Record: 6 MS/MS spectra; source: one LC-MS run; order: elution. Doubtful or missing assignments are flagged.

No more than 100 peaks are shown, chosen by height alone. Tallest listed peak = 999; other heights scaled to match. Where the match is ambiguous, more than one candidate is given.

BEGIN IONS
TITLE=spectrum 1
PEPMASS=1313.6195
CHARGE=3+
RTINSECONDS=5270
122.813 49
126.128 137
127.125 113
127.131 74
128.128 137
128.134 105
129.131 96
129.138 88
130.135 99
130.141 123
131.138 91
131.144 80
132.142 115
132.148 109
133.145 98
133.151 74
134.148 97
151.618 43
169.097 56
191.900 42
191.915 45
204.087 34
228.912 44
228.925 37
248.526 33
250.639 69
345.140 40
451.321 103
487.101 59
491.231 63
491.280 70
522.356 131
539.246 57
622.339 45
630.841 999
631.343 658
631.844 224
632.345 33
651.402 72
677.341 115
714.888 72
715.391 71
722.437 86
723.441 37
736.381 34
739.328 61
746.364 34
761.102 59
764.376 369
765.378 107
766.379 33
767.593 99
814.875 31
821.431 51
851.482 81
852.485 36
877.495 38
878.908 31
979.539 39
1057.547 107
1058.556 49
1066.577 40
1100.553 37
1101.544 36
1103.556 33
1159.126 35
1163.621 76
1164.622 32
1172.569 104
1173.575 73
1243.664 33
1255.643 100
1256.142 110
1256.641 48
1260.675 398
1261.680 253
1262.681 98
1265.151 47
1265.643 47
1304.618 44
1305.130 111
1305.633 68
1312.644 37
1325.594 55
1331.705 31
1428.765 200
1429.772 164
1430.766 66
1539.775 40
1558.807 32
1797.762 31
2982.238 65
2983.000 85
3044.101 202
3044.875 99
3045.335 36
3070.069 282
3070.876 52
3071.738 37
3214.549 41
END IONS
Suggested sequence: (tmtpro)-GEGESPPVN(deam)GT(ph)DEAAGATGDAIEPAPPSQEAEAK(tmtpro)
Probability correct: 0.90
Alternatives: none
Species: Mus musculus
Peaks accounted for: 630.841 y9^2; 631.343 y9^2 13C; 1260.675 y9; 764.376 b5; 1261.680 y9 13C; 631.844 y9^2 13C2; 1428.765 y11; 1429.772 y11 13C; 128.128 tag reporter; 126.128 tag reporter; 522.356 y2; 130.141 tag reporter; 677.341 b4; 132.142 tag reporter; 127.125 tag reporter; 132.148 tag reporter; 1057.547 b8; 765.378 b5 13C; 128.134 tag reporter; 1172.569 b9; 451.321 y1; 130.135 tag reporter; 133.145 tag reporter; 1262.681 y9 13C2; 134.148 tag reporter; 129.131 tag reporter; 131.138 tag reporter; 129.138 tag reporter; 722.437 y4; 851.482 y5; 131.144 tag reporter; 1163.621 y8; 127.131 tag reporter; 133.151 tag reporter; 1173.575 b9 13C; 714.888 y11^2; 651.402 y3; 715.391 y11^2 13C; 491.280 b2; 1430.766 y11 13C2; 539.246 PPSQE internal; 169.097 PA internal; 1058.556 b8 13C; 345.140 SQE internal; 1066.577 y7; 979.539 y6; 723.441 y4 13C; 852.485 y5 13C; 736.381 a5; 746.364 b5-H2O; 632.345 y9^2 13C3; 766.379 b5 13C2; 1164.622 y8 13C; 1331.705 y10

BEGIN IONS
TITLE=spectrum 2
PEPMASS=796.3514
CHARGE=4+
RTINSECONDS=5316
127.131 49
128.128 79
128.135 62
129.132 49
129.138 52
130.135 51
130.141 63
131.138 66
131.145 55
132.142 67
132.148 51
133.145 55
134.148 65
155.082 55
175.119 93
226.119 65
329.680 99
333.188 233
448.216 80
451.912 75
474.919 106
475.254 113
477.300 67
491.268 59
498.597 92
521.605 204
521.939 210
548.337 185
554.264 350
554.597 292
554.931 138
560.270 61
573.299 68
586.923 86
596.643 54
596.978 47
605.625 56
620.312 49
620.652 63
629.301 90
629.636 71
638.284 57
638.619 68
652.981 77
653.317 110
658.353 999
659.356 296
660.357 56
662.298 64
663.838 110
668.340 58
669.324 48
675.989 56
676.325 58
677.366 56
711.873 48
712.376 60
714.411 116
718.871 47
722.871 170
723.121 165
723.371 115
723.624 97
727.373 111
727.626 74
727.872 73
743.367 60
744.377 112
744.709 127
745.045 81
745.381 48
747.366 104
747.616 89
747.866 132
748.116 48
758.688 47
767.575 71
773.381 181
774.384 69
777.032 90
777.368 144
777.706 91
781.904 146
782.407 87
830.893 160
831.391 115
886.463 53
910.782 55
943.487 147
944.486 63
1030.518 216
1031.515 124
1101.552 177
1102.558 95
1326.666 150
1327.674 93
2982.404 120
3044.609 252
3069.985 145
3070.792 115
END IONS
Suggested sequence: (tmtpro)-TAAPS(ph)PDRRDS(ph)AS(ph)PGAASGLDPLDSAR
Probability correct: 0.95
Alternatives: none
Species: Mus musculus
Peaks accounted for: 658.353 y6; 659.356 y6 13C; 333.188 y3; 1030.518 y10; 548.337 b3; 773.381 y7; 1101.552 y11; 1326.666 y14; 943.487 y9; 1031.515 y10 13C; 714.411 b5-H3PO4; 663.838 y14^2; 329.680 y6^2; 1102.558 y11 13C; 175.119 y1; 1327.674 y14 13C; 448.216 y4; 128.128 tag reporter; 774.384 y7 13C; 477.300 b2; 132.142 tag reporter; 131.138 tag reporter; 226.119 PGA internal; 134.148 tag reporter; 130.141 tag reporter; 944.486 y9 13C; 128.135 tag reporter; 677.366 b10-H3PO4^2; 660.357 y6 13C2; 133.145 tag reporter; 131.145 tag reporter; 886.463 y8; 129.138 tag reporter; 132.148 tag reporter; 130.135 tag reporter; 129.132 tag reporter; 127.131 tag reporter

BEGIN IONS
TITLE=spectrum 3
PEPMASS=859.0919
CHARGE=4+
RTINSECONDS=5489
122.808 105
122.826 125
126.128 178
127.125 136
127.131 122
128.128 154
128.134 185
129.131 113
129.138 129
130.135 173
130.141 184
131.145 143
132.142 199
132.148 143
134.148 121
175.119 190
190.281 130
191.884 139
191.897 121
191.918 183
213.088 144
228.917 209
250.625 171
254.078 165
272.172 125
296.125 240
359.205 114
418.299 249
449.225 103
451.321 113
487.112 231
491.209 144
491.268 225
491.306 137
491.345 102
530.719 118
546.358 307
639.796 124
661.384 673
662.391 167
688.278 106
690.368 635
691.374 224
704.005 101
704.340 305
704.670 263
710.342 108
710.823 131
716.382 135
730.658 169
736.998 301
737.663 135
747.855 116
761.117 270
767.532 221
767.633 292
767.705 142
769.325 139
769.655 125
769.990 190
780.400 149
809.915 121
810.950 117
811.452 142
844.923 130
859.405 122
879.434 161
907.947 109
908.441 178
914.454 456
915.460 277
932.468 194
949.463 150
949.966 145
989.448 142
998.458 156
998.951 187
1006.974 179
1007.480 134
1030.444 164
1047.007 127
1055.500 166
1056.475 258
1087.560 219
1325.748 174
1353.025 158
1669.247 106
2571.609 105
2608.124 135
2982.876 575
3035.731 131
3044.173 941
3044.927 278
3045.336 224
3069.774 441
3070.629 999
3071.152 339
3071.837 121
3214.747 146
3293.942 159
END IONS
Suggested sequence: (tmtpro)-LQDS(ph)SDPDT(ph)GS(ph)EEEVSSRLS(ph)PPHSPR
Probability correct: 0.30
Alternatives: (tmtpro)-LQDSS(ph)DPDT(ph)GS(ph)EEEVSSRLS(ph)PPHSPR - 0.25; (tmtpro)-LQDS(ph)SDPDT(ph)GS(ph)EEEVS(ph)SRLSPPHSPR - 0.05; (tmtpro)-LQDSS(ph)DPDT(ph)GS(ph)EEEVS(ph)SRLSPPHSPR - 0.05; none of these - 0.35
Peaks accounted for (top candidate): 661.384 b3; 690.368 y6; 546.358 b2; 418.299 b1; 691.374 y6 13C; 132.142 tag reporter; 932.468 b6-H3PO4; 175.119 y1; 128.134 tag reporter; 130.141 tag reporter; 126.128 tag reporter; 130.135 tag reporter; 662.391 b3 13C; 1030.444 b6; 128.128 tag reporter; 780.400 y14-H3PO4^2; 132.148 tag reporter; 131.145 tag reporter; 127.125 tag reporter; 844.923 y15-H3PO4^2; 129.138 tag reporter; 272.172 y2; 127.131 tag reporter; 134.148 tag reporter; 359.205 y3; 129.131 tag reporter

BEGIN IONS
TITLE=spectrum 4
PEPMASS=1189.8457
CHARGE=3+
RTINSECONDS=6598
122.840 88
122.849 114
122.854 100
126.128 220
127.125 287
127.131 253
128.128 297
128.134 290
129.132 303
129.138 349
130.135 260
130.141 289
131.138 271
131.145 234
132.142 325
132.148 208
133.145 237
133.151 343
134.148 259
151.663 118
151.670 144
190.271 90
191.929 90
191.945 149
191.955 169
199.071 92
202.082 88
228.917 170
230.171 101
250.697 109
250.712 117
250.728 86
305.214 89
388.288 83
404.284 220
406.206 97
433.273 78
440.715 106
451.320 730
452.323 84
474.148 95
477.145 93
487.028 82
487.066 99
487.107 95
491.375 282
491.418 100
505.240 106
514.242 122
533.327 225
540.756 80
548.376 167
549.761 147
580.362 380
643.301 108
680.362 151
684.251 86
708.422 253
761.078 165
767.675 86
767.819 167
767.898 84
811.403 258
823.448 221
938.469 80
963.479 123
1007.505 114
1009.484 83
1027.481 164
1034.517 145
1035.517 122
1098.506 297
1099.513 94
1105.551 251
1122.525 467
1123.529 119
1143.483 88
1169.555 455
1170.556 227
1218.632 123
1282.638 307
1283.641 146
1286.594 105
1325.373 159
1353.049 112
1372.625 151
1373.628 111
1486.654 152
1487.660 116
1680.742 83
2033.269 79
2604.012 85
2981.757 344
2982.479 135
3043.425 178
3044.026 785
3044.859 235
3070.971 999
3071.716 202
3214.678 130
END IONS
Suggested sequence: (tmtpro)-VEM(ox)MSEAALNGNGEDLNSYDS(ph)DDQEK(tmtpro) picked at isotope +2
Probability correct: 0.60
Alternatives: (tmtpro)-VEM(ox)MSEAALN(deam)GNGEDLNS(ph)YDSDDQEK(tmtpro) picked at isotope +1 - 0.35
Species: Mus musculus
Peaks accounted for (top candidate): 451.320 y1; 1122.525 y7-H3PO4; 1169.555 b8; 580.362 y2; 129.138 tag reporter; 133.151 tag reporter; 132.142 tag reporter; 1282.638 b9; 129.132 tag reporter; 1098.506 b7; 128.128 tag reporter; 128.134 tag reporter; 130.141 tag reporter; 127.125 tag reporter; 131.138 tag reporter; 130.135 tag reporter; 134.148 tag reporter; 811.403 b4; 708.422 y3; 127.131 tag reporter; 1105.551 b8-CH4SO; 133.145 tag reporter; 131.145 tag reporter; 1170.556 b8 13C; 533.327 b2; 823.448 y4; 404.284 b1; 126.128 tag reporter; 132.148 tag reporter; 1027.481 b6; 1486.654 y10-H3PO4; 680.362 b3; 1372.625 y9-H3PO4; 1283.641 b9 13C; 1034.517 b7-CH4SO; 1218.632 b9-CH4SO; 963.479 b6-CH4SO; 1035.517 b7-CH4SO 13C; 1123.529 y7-H3PO4 13C; 1487.660 y10-H3PO4 13C; 1007.505 y6-H3PO4; 1373.628 y9-H3PO4 13C; 643.301 y8-H3PO4^2; 1099.513 b7 13C; 305.214 cleaved tag; 452.323 y1 13C; 938.469 y5

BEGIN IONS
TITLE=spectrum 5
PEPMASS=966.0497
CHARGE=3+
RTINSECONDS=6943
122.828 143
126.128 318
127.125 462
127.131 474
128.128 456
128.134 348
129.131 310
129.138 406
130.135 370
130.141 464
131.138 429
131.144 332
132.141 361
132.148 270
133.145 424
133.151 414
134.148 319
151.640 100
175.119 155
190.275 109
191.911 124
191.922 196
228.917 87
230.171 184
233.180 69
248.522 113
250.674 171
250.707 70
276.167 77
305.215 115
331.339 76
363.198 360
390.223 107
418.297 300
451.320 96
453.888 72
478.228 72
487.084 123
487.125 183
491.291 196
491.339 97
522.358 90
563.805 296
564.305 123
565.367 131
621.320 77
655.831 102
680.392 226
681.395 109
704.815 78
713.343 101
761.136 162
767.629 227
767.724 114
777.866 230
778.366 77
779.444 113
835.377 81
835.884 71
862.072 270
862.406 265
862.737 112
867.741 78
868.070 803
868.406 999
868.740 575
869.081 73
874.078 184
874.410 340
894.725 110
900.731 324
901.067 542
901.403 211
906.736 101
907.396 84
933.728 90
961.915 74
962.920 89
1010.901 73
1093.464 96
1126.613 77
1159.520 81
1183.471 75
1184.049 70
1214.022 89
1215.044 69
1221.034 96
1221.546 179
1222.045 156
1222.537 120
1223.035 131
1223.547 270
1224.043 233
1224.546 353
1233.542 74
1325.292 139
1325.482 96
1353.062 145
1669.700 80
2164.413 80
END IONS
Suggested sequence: (tmtpro)-LFDS(ph)S(ph)DDEDS(ph)DSK(tmtpro)EDSTR
Probability correct: 0.98
Alternatives: none
Species: Mus musculus
Peaks accounted for: 127.131 tag reporter; 130.141 tag reporter; 127.125 tag reporter; 128.128 tag reporter; 131.138 tag reporter; 133.145 tag reporter; 133.151 tag reporter; 129.138 tag reporter; 130.135 tag reporter; 132.141 tag reporter; 363.198 y3; 128.134 tag reporter; 131.144 tag reporter; 134.148 tag reporter; 126.128 tag reporter; 129.131 tag reporter; 418.297 b1; 563.805 y7^2; 132.148 tag reporter; 777.866 y11-H3PO4^2; 680.392 b3; 175.119 y1; 565.367 b2; 564.305 y7^2 13C; 305.215 cleaved tag; 681.395 b3 13C; 655.831 y9-H3PO4^2; 713.343 y10-H3PO4^2; 835.377 y12-H3PO4^2; 704.815 y9^2; 778.366 y11-H3PO4^2 13C; 621.320 y8^2; 276.167 y2; 1126.613 y7; 478.228 y4; 835.884 y12-H3PO4^2 13C

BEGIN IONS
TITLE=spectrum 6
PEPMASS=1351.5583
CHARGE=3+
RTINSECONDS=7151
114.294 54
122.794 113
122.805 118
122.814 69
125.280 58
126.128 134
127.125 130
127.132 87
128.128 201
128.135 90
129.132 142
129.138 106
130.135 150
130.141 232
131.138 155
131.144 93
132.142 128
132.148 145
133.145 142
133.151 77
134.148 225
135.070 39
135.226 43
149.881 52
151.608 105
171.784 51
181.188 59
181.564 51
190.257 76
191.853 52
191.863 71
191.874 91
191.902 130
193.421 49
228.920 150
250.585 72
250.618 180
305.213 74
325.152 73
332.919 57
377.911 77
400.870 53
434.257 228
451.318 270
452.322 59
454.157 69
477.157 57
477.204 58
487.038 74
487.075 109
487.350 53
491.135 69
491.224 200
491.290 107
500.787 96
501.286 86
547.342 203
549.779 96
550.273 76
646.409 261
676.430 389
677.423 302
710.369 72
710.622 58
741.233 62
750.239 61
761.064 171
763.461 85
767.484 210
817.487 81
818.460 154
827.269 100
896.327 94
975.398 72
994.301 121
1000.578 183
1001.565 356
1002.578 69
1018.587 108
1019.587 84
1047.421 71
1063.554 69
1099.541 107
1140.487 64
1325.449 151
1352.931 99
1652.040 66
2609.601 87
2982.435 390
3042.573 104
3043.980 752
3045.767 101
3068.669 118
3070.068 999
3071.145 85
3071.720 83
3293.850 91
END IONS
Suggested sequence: (tmtpro)-ELVGDTGSQEGDNEQPS(ph)GS(ph)ETEEDPS(ph)ASPQK(tmtpro)
Probability correct: 0.15
Alternatives: (tmtpro)-ELVGDTGSQEGDNEQPS(ph)GSET(ph)EEDPS(ph)ASPQK(tmtpro) - 0.15; (tmtpro)-ELVGDTGSQEGDNEQPSGS(ph)ET(ph)EEDPS(ph)ASPQK(tmtpro) - 0.15; (tmtpro)-ELVGDT(ph)GS(ph)QEGDNEQPSGSETEEDPS(ph)ASPQK(tmtpro) - 0.05; none of these - 0.50
Peaks accounted for (top candidate): 676.430 y3; 451.318 y1; 646.409 b3; 130.141 tag reporter; 434.257 b1; 134.148 tag reporter; 547.342 b2; 128.128 tag reporter; 1000.578 y7-H3PO4; 131.138 tag reporter; 818.460 b5; 130.135 tag reporter; 132.148 tag reporter; 129.132 tag reporter; 133.145 tag reporter; 126.128 tag reporter; 127.125 tag reporter; 132.142 tag reporter; 129.138 tag reporter; 549.779 y7^2; 500.787 y7-H3PO4^2; 131.144 tag reporter; 128.135 tag reporter; 127.132 tag reporter; 501.286 y7-H3PO4^2 13C; 763.461 y4; 133.151 tag reporter; 305.213 cleaved tag; 1063.554 b8; 452.322 y1 13C

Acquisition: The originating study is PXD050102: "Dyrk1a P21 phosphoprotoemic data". Sampled organism(s): Mus musculus. Sample conditions: material: whole brain; time: postnatal day 21; extract: phosphopeptide immunoaffinity enrichment. Protease used: trypsin. The measurements used Orbitrap Fusion as the mass spectrometer and HCD for fragmentation.